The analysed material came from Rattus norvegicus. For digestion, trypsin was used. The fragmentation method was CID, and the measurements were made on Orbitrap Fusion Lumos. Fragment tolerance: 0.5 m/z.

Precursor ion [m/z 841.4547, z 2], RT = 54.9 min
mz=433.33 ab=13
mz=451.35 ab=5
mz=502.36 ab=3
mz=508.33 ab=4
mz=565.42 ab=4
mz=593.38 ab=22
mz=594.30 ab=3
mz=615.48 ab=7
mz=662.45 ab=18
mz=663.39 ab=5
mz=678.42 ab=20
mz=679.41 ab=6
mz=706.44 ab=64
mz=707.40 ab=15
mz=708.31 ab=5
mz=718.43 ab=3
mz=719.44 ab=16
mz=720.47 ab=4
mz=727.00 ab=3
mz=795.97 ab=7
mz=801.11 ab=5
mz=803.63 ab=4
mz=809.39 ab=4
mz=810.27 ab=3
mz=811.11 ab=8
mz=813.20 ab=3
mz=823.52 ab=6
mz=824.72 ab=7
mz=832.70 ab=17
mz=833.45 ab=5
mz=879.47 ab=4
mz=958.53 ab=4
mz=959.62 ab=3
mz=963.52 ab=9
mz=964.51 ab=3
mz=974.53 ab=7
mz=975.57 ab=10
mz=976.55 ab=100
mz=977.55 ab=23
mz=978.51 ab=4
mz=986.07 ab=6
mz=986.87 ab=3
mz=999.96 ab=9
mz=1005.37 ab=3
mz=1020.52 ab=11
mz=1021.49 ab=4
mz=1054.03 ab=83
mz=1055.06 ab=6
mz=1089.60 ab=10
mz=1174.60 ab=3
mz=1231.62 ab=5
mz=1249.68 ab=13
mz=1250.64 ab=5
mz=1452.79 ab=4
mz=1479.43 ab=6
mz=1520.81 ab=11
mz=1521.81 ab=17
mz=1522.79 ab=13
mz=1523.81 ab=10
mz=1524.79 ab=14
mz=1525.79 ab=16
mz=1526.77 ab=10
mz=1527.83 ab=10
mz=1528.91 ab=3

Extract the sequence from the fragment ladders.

The 2+ precursor at m/z 841.4547 corresponds to a neutral mass of 1680.895 Da.

Reading from the C-terminal end, the y series starts at water plus a proton (19.018):
y1 451.35: +432.33 = K(+304.21)
y2 508.33: +56.98 = G
y4 662.45: +154.12 = tentatively G + P, order unknown
y5 719.44: +56.99 = G
y6 879.47: +160.03 = C(+57.02)
y7 976.55: +97.08 = P
y8 1089.60: +113.05 = L/I
y9 1249.68: +160.08 = C(+57.02)
From the last y ion up to MH+: 432.22 = Q with the terminal +304.21

b fragments, read from the N-terminus, starting with one proton (1.007):
b1 433.33: +432.32 = Q with the terminal +304.21
b2 593.38: +160.05 = C(+57.02)
b3 706.44: +113.06 = L/I
b5 963.52: +257.08 = tentatively A + W, or C(+57.02) + P, or E + Q, or R + T, order unknown
b6 1020.52: +57.00 = G
b8 1174.60: +154.08 = tentatively G + P, order unknown
b9 1231.62: +57.02 = G
Final b -> MH+ less water: 432.27 = K(+304.21)

Combined: (tmtpro)-QC(cam)LPC(cam)G[154.08 Da]GK(tmtpro). These steps give only the mass of each gap. L is written for L/I.

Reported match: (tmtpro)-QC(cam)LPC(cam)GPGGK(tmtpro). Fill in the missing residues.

- PG: calculated 154.074, observed 154.08
Its calculated mass is 1680.894 Da, and the precursor gives 1680.895.

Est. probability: 99%
Fragment assignments: y7 = 976.55, b3 = 706.44, y7 isotope = 977.55, b2 = 593.38, a3 = 678.42, y4 = 662.45, parent-H2O++ = 832.70, y5 = 719.44, b3 isotope = 707.40, y9 = 1249.68, b1 = 433.33, b6 = 1020.52, y8 = 1089.60, b5 = 963.52, y1 = 451.35, y9 isotope = 1250.64, y4 isotope = 663.39, b9 = 1231.62, y2 = 508.33, y6 = 879.47, b6 isotope = 1021.49, y7-H2O = 958.53, y5 isotope = 720.47, b5 isotope = 964.51, b2 isotope = 594.30, b8 = 1174.60